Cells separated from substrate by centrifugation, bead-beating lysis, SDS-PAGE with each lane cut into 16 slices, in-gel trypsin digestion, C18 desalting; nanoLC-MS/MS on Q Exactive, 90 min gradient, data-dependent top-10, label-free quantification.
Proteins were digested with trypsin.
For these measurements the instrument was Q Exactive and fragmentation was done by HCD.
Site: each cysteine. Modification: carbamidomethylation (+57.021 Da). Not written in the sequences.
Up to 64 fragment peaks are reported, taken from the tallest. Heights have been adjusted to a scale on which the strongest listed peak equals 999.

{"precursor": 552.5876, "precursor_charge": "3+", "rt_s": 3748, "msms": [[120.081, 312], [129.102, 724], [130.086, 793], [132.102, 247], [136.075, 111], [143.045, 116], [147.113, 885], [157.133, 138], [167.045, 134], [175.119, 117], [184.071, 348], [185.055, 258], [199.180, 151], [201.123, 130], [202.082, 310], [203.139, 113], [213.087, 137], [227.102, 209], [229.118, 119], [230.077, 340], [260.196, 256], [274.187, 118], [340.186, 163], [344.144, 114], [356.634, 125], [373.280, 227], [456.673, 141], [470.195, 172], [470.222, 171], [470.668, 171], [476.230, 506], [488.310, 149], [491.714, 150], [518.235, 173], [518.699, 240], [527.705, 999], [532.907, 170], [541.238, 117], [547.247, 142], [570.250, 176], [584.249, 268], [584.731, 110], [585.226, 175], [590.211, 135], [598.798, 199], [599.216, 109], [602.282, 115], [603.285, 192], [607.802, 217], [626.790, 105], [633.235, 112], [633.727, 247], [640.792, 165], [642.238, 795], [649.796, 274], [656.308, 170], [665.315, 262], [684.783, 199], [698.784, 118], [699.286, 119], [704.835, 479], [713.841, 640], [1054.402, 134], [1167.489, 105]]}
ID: NDPDFLAELDDLLK + a calcium ion in place of two protons (+37.947 Da) (site open) (probable)
Organism: Acetivibrio thermocellus
Assigned peaks: 147.11 (y1) | 130.09 (y1-17) | 129.10 (y1-18) | 713.84 (y12^2+) | 476.23 (y12^3+) | 704.84 (y12-18^2+) | 230.08 (b2) | 120.08 (imm F) | 202.08 (a2) | 665.32 (y11^2+) | 260.20 (y2) | 373.28 (y3) | 607.80 (y10^2+) | 598.80 (y10-18^2+) | 656.31 (y11-18^2+) | 488.31 (y4) | 344.14 (int LDD)